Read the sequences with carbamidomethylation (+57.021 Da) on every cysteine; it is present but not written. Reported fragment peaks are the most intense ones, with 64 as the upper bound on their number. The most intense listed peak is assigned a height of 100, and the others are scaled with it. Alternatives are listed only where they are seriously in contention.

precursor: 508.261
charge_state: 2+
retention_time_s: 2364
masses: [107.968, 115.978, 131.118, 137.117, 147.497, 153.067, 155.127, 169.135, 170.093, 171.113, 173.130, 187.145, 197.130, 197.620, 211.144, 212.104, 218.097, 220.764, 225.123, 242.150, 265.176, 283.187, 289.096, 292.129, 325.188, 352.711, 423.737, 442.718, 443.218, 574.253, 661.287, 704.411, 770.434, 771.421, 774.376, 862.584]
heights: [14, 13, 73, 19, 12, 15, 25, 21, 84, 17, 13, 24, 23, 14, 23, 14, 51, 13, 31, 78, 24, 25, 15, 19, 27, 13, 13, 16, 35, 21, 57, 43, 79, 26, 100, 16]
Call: LQISMCQK(+8.01) (99%)
Chemical formula: C35[13C]6H74N10[15N]2O13S2; Calculated mass: 1014.5082 Da; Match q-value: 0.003; Protein match: Peptidyl-prolyl cis-trans isomerase FKBP5 (FKBP5, Q13451); Position in protein: 389-396; Residues whose order the peaks leave open: L1-Q2
What each peak is: 137.12 is y1-18, 155.13 is y1, 225.12 is b2-17, 242.15 is b2, 265.18 is y2-18, 283.19 is y2, 442.72 is y7-18^2+, 443.22 is y3, 574.25 is y4, 661.29 is y5, 774.38 is y6

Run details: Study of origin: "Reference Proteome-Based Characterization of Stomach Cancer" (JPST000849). Sample: Homo sapiens. Gastric cancer cell lysates mixed with a heavy SILAC-labelled reference proteome, digested, peptides fractionated, and fractions analysed by LC-MS/MS on a Q Exactive. Experimental condition: strain: SNU-5; material: cells; health: stomach cancer; fraction: fraction 7. Enzyme used for proteolysis: trypsin. Fragmentation: HCD; instrument: Q Exactive.